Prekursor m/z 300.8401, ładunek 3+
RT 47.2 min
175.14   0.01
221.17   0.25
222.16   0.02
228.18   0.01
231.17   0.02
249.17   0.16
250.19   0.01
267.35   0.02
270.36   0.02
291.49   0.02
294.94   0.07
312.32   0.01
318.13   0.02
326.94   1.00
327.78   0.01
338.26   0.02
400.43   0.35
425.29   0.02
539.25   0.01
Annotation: 221.17 a2, 249.17 b2, 267.35 y6(3+), 270.36 y4(2+), 294.94 precursor-18(3+), 326.94 y5(2+), 400.43 y6(2+)
Call: TFLNIHR
Match confidence: secure, 99%
Monoisotopic mass: 899.4977 Da; Precursor mass error: +0.8 ppm; Matched intensity: 91%; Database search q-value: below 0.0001; Observed mass: 899.498 Da

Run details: Organism of origin: Magallana gigas. Experimental condition: material: gill mitochondria; extract: phosphoprotein-enriched mitochondrial proteins. enzyme=trypsin. Precursor fragmentation: CID. Fragment tolerance: 0.5 m/z.